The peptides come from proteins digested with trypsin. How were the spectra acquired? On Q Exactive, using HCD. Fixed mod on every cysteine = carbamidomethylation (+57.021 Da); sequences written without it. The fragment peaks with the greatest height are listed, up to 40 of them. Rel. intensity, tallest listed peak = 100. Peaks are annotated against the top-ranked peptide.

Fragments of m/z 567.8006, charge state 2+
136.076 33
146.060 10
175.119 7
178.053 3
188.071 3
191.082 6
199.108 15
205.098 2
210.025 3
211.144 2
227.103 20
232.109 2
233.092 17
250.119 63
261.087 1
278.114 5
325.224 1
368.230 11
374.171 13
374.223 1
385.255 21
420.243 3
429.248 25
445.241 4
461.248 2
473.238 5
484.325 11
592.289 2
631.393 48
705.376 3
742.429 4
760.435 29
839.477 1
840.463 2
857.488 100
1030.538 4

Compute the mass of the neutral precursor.
1133.587 Da. Working: subtract the proton mass 1.00728 from the m/z, then multiply by 2.

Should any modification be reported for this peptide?
No, none to report.

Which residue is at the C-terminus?
It is arginine (R).

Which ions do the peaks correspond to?
y1 at 175.119 | y3 at 385.255 | y4 at 484.325 | y5 at 631.393 | y6 at 760.435 | y7 at 857.488 | y7^2+ at 429.248 | b2 at 278.114 | y3-NH3 at 368.230 | y6-H2O at 742.429 | y7-H2O at 839.477 | y7-NH3 at 840.463 | y7-H2O^2+ at 420.243 | b2-NH3 at 261.087 | a2 at 250.119 | internal-PE-CO at 199.108 | internal-PL at 211.144 | internal-PE at 227.103 | internal-PEF at 374.171 | internal-PEFV at 473.238 | imm(Y) at 136.076

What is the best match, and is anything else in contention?
NYPEFVPLR 0.99